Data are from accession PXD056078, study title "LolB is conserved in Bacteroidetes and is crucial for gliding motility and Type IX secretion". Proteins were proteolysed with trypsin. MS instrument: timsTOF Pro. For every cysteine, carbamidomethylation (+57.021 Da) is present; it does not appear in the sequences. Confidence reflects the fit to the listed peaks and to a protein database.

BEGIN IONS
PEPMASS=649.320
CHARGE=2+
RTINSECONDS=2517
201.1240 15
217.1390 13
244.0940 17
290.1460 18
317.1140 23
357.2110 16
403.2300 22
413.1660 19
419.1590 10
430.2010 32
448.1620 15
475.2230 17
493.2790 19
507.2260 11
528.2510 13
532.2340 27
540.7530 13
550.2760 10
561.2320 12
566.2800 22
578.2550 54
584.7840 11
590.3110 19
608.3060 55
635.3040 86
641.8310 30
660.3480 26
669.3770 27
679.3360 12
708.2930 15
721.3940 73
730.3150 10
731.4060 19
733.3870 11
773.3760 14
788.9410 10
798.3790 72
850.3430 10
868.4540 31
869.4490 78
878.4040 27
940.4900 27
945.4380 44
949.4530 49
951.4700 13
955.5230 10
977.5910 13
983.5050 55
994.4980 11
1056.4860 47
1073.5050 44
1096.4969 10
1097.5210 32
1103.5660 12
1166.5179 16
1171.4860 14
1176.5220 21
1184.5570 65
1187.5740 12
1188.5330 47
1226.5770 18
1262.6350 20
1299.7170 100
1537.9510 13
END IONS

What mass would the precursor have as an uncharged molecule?
1296.625 Da, found by subtracting 1.00728 from the m/z and multiplying the difference by 2.

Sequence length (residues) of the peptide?
Number of residues: 11.

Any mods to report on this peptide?
Nope.

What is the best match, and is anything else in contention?
ISNDFLDQAFK
Match probability: 90%

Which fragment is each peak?
  201.1240 b_2
  413.1660 b_4-NH3
  430.2010 b_4
  493.2790 y_4
  540.7530 y_9-NH3++
  608.3060 y_5
  721.3940 y_6
  868.4540 y_7
  1097.5210 y_9
  1184.5570 y_10

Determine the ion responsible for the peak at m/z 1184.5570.
The ion y_10 gives the peak at m/z 1184.5570; it corresponds to the last 10 residues (SNDFLDQAFK), charge 1+.

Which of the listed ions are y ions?
y4, y5, y6, y7, y9 and y10.

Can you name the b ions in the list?
b2 and b4.

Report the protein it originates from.
Glycosyl transferase-like protein (Fjoh_0298, A5FN86), residues 331 to 341.